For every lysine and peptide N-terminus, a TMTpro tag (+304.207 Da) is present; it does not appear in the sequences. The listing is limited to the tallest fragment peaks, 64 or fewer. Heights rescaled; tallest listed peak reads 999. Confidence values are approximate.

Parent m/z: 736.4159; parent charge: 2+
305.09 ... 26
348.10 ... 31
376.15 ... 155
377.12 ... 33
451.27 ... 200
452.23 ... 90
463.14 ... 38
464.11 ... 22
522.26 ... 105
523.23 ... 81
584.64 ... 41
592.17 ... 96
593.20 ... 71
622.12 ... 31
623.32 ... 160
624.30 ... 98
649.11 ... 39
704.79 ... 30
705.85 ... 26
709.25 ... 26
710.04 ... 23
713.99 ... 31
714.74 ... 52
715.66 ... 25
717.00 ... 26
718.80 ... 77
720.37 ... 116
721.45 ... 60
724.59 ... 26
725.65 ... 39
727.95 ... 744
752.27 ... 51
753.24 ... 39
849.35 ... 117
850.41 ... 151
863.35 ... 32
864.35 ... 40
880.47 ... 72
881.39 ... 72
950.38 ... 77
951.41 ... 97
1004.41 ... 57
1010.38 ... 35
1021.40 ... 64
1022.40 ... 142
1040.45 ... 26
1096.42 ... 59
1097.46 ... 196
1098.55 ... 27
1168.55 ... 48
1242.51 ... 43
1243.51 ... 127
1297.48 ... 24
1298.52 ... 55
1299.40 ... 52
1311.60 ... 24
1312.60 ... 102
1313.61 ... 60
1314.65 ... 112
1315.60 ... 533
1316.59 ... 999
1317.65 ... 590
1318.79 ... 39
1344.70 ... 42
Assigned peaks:
ion	m/z
a1	348.10
b1	376.15
b1 M+1	377.12
y1	451.27
b2	463.14
y2	522.26
b3	592.17
y3	623.32
b4	720.37
b4 M+1	721.45
b5	849.35
y5-NH3	863.35
y5	880.47
b6	950.38
b7-NH3	1004.41
b7	1021.40
y7	1096.42
Potential peptides:
1. ASEQETAK, probability 0.99
Theoretical neutral mass: 1470.8175 Da
Matched intensity: 22%
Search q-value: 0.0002
From protein: Protein ARK2N (ARK2N, Q96B23)
Protein positions: 22-29
Protein's organism: Homo sapiens

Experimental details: Organism of origin: Homo sapiens. Conditions of this sample: strain: THP-1; material: cells, anti-FLAG immunoprecipitate; treatment: anti-FLAG pull-down; mixed bait: parental, FLAG-KANSL2, FLAG-KANSL3, FLAG-KAT8. Enzymatic digestion was performed using trypsin. The mass spectrometer used was Orbitrap Fusion Lumos, with CID as the fragmentation method. Fragments were measured at unit resolution, so match them within 0.5 m/z.